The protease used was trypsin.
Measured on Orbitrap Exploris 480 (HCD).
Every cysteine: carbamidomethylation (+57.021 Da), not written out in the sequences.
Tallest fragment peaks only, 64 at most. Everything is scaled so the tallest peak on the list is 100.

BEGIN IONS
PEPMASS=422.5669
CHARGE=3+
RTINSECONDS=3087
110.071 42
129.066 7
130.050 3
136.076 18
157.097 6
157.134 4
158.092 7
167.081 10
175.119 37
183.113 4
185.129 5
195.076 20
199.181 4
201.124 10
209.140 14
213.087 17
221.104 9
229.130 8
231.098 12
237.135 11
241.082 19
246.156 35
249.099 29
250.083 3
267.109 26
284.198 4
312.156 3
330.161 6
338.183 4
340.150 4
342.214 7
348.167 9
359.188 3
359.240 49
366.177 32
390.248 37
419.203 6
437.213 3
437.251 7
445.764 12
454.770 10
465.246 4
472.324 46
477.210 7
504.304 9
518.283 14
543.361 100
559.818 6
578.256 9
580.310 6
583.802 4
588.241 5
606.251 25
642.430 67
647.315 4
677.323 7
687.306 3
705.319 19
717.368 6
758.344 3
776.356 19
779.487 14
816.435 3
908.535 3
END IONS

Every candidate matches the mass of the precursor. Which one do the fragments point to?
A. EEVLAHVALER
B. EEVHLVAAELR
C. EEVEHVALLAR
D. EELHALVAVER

EEVEHVALLAR, labeled C.

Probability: 99%
Fragment ions: 543.361 -> y_5, 642.430 -> y_6, 359.240 -> y_3, 472.324 -> y_4, 110.071 -> imm H, 390.248 -> y_7++, 175.119 -> y_1, 246.156 -> y_2, 366.177 -> int(VEH), 249.099 -> int(EH-H2O), 267.109 -> int(EH), 606.251 -> b_5-H2O, 241.082 -> b_2-H2O, 776.356 -> b_7-H2O, 705.319 -> b_6-H2O, 779.487 -> y_7, 209.140 -> int(HV-CO), 445.764 -> y_8-H2O++, 231.098 -> a_2, 237.135 -> int(HV), 454.770 -> y_8++, 504.304 -> y_9++, 348.167 -> int(VEH-H2O), 229.130 -> y_2-NH3, 342.214 -> y_3-NH3, 158.092 -> y_1-NH3, 559.818 -> y_10-H2O++, 185.129 -> int(AL), 340.150 -> b_3-H2O, 157.134 -> int(AL-CO), 465.246 -> int(VEHV), 284.198 -> int(VAL), 908.535 -> y_8, 437.213 -> int(EHVA)